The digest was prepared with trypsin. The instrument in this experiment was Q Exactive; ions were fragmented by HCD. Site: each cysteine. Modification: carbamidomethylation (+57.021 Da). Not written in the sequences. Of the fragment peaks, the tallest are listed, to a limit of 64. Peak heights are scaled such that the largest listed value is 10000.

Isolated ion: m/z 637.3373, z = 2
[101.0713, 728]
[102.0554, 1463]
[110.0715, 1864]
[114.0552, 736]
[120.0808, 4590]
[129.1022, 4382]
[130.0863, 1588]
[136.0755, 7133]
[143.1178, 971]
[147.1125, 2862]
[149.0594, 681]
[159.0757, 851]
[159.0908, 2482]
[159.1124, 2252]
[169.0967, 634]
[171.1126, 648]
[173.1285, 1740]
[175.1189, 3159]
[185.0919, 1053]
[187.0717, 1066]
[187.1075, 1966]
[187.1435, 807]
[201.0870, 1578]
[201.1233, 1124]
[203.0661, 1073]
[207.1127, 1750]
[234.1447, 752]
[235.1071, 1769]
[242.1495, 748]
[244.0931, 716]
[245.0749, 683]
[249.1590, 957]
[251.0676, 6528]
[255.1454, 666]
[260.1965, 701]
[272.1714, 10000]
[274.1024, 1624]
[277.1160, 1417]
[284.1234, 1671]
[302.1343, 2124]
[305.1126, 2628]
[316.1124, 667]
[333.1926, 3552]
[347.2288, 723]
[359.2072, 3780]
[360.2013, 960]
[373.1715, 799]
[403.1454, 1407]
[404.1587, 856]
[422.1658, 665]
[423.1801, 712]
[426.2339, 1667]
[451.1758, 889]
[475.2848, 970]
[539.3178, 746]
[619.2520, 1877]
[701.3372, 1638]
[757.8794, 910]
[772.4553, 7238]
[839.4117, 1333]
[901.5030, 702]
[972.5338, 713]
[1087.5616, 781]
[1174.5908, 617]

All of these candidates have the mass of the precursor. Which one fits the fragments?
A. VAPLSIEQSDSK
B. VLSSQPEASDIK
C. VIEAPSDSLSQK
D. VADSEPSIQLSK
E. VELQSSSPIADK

D; VADSEPSIQLSK.

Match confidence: 99%
Matched peaks: 101.0713 is imm(Q) | 102.0554 is imm(E) | 129.1022 is y1-H2O+ | 130.0863 is y1-NH3+ | 143.1178 is a2+ | 147.1125 is y1+ | 171.1126 is b2+ | 234.1447 is y2+ | 347.2288 is y3+ | 373.1715 is b4+ | 475.2848 is y4+ | 772.4553 is y7+ | 901.5030 is y8+ | 1174.5908 is y11+